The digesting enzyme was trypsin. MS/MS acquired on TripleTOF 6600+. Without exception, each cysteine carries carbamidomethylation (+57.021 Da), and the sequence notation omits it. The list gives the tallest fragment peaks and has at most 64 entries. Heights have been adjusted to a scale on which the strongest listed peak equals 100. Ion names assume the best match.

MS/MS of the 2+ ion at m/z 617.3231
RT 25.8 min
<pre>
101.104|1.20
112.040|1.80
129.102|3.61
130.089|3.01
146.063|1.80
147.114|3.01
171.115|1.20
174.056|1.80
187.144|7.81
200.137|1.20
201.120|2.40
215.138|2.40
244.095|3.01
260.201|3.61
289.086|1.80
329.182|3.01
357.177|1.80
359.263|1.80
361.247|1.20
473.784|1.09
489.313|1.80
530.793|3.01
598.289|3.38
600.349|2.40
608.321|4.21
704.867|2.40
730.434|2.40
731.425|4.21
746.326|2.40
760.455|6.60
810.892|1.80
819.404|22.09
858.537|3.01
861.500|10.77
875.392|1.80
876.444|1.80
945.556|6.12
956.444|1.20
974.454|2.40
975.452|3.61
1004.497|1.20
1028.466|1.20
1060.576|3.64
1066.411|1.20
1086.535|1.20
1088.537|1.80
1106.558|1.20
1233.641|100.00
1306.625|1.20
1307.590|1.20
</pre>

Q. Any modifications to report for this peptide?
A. Yes. What should be reported: acetylation on the N-terminus.

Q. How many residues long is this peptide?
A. The peptide has 10 residues.

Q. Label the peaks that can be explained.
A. 147.114: y1, 260.201: y2, 359.263: y3, 730.434: y6, 858.537: y7, 945.556: y8, 1060.576: y9, 530.793: y9++, 174.056: b1, 289.086: b2, 746.326: b6, 875.392: b7, 974.454: b8, 129.102: y1-H2O, 956.444: b8-H2O, 146.063: a1, 608.321: p-H2O++, 1233.641: p

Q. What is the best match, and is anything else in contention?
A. (ac)-MDSKLEEVLK, 99%

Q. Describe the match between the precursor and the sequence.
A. The calculated m/z comes out at 617.3234, for an error of -0.5 ppm.

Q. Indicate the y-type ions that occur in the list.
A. y1, y2, y3, y6, y7, y8 and y9.

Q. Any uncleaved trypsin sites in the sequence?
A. Missed after K4; count 1.

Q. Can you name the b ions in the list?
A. b1, b2, b6, b7 and b8.